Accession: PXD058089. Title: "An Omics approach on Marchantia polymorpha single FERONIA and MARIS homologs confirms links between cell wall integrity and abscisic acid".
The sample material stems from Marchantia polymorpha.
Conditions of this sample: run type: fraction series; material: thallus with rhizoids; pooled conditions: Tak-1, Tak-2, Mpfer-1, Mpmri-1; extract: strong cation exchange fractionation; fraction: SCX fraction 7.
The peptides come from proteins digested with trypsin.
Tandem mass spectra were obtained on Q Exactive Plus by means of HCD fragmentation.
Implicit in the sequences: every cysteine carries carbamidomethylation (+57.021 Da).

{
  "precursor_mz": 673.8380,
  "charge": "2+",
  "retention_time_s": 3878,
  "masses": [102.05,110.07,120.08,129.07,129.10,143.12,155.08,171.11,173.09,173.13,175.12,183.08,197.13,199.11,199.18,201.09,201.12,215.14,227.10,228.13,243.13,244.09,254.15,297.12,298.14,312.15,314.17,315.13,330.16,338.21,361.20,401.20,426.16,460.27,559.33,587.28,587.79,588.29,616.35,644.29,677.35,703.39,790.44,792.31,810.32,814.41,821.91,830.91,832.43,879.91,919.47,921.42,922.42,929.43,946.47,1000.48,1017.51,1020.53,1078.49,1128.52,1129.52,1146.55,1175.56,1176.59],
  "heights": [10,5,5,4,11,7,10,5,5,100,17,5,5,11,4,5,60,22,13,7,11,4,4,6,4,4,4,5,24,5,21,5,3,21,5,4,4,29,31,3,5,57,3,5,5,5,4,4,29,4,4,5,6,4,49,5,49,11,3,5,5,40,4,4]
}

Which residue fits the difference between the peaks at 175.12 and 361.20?
The gap amounts to 186.08; the matching residue is tryptophan (W) at residue mass 186.08.

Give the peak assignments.
* 102.05 = immonium E
* 173.09 = internal-EA-CO
* 173.13 = a2+
* 175.12 = y1+
* 183.08 = internal-EA-H2O
* 201.09 = internal-EA
* 201.12 = b2+
* 215.14 = internal-LE-CO
* 243.13 = internal-LE
* 244.09 = internal-NE
* 297.12 = internal-EAN-H2O
* 312.15 = b3-H2O+
* 314.17 = internal-LEA
* 315.13 = internal-EAN
* 330.16 = b3+
* 361.20 = y2+
* 401.20 = b4+
* 460.27 = y3+
* 559.33 = y4+
* 616.35 = y5+
* 644.29 = b6+
* 703.39 = y6+
* 814.41 = y7-H2O+
* 832.43 = y7+
* 946.47 = y8+
* 1000.48 = y9-NH3+
* 1017.51 = y9+
* 1129.52 = y10-NH3+
* 1146.55 = y10+

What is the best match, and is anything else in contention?
1) SLEANESGVVWR, probability 0.99

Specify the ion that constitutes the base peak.
mz=173.13; ion=a2+; description=the first 2 residues (SL), charge 1+, minus CO

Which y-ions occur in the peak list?
y1, y2, y3, y4, y5, y6, y7, y8, y9 and y10.

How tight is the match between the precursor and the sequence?
Against the calculated m/z of 673.8386, the error is -0.9 ppm.

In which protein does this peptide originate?
Plant heme peroxidase family profile domain-containing protein (AXG93_4031s1180, A0A176WD76), residues 41 to 52; the same sequence is also encoded elsewhere (other genes: 1).